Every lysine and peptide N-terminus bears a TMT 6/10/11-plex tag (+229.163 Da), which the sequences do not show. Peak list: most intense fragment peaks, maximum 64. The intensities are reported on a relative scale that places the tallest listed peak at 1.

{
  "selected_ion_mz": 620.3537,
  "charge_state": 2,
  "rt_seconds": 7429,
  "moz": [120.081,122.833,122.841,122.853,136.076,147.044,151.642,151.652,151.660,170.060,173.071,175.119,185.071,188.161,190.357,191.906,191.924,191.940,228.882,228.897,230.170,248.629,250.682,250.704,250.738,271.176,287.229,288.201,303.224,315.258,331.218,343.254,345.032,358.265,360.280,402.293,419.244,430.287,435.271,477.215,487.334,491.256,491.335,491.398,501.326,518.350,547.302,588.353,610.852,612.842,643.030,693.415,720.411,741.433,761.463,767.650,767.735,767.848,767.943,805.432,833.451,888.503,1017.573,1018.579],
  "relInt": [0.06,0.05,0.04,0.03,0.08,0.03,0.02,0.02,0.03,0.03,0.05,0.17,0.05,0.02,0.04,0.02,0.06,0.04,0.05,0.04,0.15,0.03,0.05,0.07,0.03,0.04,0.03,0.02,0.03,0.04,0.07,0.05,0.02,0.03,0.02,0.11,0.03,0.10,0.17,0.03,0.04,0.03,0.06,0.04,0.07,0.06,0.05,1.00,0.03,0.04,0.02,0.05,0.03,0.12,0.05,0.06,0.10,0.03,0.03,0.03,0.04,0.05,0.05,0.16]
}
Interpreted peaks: y1+ +R (175.12) | y2+ +L (288.20) | y3+ +F (435.27) | b1+ +I (343.25) | b2+ +S (430.29) | b5+ +M(ox)LD (805.43) | y2-NH3+ (271.18) | y7-CH4SO+ (833.45) | b5-CH4SO+ (741.43) | b6-CH4SO+ (888.50) | a1+ (315.26) | a2+ (402.29) | parent-CH4SO++ (588.35) | immonium F (120.08) | whole tag (230.17)
Candidate: ISM(ox)LDFLR - confident, 98%
Formula: C53[13C]4H95N12[15N]O15S | Calculated mass: 1238.6896 Da | Error: +2.6 ppm | From protein: Tyrosine--tRNA ligase (tyrS, A0AAP8J0Z0) | Organism: Lacticaseibacillus rhamnosus | Residues the ladder does not order: M3-D5

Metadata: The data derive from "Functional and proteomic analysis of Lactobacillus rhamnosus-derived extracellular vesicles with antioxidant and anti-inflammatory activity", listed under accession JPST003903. Sample organism: Lacticaseibacillus rhamnosus. Vesicles lysed in 8 M urea, reduced with DTT, alkylated with iodoacetamide, trypsin digested, C18 desalted, TMT 6-plex labelled and pooled; nano-LC on PepMap C18 50 cm, 180 min gradient, Orbitrap Exploris 480. The sample: strain: BS-Pro-8 (KCTC 15876BP); material: bacterial vesicles (extracellular vesicles and cell-derived vesicles, pooled); method: TMT 6-plex, nano-LC C18, Orbitrap Exploris 480; tmt channels: extracellular vesicles and cell-derived vesicles. The proteins underwent trypsin digestion. Fragmentation = HCD.